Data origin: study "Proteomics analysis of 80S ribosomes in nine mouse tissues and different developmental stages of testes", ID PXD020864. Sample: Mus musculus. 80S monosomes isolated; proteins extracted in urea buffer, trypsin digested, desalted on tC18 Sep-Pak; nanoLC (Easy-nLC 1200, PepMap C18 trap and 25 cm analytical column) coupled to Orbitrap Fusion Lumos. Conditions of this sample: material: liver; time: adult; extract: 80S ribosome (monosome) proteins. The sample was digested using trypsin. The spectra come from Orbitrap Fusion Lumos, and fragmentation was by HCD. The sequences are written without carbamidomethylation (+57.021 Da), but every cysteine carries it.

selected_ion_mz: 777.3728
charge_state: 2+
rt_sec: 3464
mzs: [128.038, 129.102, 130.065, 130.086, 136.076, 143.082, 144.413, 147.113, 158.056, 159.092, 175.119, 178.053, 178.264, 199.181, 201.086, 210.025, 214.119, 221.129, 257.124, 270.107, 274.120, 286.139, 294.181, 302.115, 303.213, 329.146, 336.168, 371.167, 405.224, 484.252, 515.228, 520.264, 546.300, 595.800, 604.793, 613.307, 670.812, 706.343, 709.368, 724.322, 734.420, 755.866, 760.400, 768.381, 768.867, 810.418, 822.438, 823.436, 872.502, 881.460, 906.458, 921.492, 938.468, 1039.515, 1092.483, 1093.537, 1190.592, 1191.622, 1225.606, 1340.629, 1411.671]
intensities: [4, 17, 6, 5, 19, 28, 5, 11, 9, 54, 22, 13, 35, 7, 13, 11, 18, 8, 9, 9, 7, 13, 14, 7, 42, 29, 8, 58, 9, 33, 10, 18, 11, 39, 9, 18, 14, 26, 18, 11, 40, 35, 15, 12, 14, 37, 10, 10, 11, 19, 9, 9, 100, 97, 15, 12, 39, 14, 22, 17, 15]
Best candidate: (carb)-VADWTGATYQDKR
Assignment confidence: strong, 85%
Modifications: carbamylation on the N-terminus | Molecular formula: C67H100N20O23 | Precursor mass error: +2.6 ppm | Share of listed intensity explained: 54% | Bond coverage: 11 of 12 | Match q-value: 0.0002 | Precursor neutral mass: 1552.731 Da
Matched peaks: Imm-Y 136.076, b1 143.082, Imm-W 159.092, y1 175.119, b2 214.119, internal DW-CO 274.120, internal DW 302.115, y2 303.213, b3 329.146, b4 515.228, y9 2+ 520.264, y4 546.300, y10-NH3 2+ 604.793, y10 2+ 613.307, y11 2+ 670.812, y12 2+ 706.343, y5 709.368, precursor-NH3 2+ 768.867, y6 810.418, y7 881.460, y8 938.468, y9 1039.515, y10 1225.606, y11 1340.629, y12 1411.671